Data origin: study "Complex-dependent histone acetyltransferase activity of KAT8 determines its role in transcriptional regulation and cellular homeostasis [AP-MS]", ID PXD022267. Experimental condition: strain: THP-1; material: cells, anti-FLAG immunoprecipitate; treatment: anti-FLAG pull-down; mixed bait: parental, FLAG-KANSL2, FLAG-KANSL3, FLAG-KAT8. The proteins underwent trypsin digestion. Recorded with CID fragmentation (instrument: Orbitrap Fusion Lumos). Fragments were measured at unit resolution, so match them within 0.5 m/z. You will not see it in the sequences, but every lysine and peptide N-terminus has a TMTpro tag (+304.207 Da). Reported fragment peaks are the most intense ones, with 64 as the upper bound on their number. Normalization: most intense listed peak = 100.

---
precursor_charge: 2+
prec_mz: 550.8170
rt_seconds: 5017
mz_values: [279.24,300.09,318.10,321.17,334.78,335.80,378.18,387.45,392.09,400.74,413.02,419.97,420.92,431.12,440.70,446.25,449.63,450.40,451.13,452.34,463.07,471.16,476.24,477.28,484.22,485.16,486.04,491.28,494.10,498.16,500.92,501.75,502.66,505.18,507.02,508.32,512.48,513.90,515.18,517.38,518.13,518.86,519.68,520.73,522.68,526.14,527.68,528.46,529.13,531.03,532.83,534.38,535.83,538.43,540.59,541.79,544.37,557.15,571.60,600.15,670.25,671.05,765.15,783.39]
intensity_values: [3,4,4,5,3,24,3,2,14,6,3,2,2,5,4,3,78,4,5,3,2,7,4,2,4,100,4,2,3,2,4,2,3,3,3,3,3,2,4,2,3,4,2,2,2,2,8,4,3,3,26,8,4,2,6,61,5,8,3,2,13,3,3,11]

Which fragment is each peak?
318.10  y(3)+
431.12  y(4)+
557.15  b(2)+
670.25  b(3)+
783.39  b(4)+
449.63  b(5)++
485.16  b(6)++
300.09  y(3)-H2O+
392.09  a(1)+
541.79  prec-H2O++

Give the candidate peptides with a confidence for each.
DHILDAL - 0.98